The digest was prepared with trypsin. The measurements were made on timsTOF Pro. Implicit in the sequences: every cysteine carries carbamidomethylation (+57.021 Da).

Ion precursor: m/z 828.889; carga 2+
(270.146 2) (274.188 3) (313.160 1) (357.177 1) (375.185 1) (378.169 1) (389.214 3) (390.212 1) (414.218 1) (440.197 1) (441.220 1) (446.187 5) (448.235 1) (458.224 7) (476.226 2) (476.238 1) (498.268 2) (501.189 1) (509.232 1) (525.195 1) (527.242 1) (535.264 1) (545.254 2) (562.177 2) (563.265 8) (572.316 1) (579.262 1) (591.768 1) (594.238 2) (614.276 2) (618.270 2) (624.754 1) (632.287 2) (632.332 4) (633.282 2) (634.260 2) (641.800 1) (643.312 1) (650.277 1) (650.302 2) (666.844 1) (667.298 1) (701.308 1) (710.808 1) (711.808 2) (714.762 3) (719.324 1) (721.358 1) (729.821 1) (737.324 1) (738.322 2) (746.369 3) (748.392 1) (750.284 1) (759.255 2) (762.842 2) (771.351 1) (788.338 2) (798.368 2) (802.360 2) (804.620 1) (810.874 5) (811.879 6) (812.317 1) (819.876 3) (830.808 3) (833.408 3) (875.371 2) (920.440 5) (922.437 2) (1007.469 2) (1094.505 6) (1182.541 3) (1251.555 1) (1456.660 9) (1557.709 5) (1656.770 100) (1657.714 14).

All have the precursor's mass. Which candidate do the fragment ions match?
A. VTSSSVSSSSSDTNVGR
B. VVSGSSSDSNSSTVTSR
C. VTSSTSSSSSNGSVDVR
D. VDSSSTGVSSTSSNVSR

VTSSTSSSSSNGSVDVR, labeled C.

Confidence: secure, 99%
Labelled peaks: 270.146 b3-18 | 274.188 y2 | 357.177 b4-18 | 375.185 b4 | 389.214 y3 | 448.235 a5 | 458.224 b5-18 | 476.238 b5 | 545.254 b6-18 | 563.265 b6 | 632.287 b7-18 | 632.332 y6 | 633.282 y13-17^2 | 641.800 y13^2 | 650.302 b7 | 719.324 b8-18 | 737.324 b8 | 746.369 y7 | 819.876 parent-18^2 | 833.408 y8 | 920.440 y9 | 1007.469 y10 | 1094.505 y11 | 1251.555 b14-17 | 1456.660 y15 | 1557.709 y16 | 1656.770 parent